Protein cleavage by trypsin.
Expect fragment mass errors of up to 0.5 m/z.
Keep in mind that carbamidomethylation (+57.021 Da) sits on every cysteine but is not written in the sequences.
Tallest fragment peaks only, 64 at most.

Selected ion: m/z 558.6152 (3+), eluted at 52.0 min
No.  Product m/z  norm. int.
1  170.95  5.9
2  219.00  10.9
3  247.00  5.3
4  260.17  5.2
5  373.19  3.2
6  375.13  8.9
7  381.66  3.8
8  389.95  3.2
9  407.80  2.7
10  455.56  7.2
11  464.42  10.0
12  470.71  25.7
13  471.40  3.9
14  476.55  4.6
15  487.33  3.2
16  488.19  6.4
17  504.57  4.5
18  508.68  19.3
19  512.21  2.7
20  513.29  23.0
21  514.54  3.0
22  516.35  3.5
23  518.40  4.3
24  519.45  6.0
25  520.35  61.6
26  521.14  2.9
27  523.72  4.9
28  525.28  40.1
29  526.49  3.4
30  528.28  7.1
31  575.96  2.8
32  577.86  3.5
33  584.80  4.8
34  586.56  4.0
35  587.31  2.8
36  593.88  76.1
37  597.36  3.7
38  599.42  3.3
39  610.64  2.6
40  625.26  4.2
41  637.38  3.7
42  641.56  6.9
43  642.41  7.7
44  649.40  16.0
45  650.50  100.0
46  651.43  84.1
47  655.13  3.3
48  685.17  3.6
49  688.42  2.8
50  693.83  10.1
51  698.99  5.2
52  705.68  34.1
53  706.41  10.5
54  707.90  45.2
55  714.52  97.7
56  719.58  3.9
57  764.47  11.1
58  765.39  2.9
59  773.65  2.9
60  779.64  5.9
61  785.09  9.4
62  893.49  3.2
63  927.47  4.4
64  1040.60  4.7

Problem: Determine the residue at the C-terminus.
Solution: K, that is, lysine.

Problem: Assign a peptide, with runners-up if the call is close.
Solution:
- DMQLHREDFEIIK (0.99)

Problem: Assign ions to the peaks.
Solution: {"219.00": "a(2)", "247.00": "b(2)", "260.17": "y(2)", "373.19": "y(3)", "375.13": "b(3)", "470.71": "y(11)-H2O³⁺", "488.19": "b(4)", "513.29": "b(8)²⁺", "520.35": "y(12)³⁺", "525.28": "y(8)²⁺", "593.88": "y(9)²⁺", "625.26": "b(5)", "649.40": "y(5)", "650.50": "y(10)²⁺", "707.90": "b(11)²⁺", "714.52": "y(11)²⁺", "764.47": "y(6) or b(12)²⁺", "893.49": "y(7)"}

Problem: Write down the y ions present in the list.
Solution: y2, y3, y5, y7, y8, y9, y10, y11 and y12.

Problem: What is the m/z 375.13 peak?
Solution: You are looking at b(3) at m/z 375.13, which corresponds to the first 3 residues (DMQ), charge 1+.

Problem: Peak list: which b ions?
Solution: b2, b3, b4, b5, b8 and b11.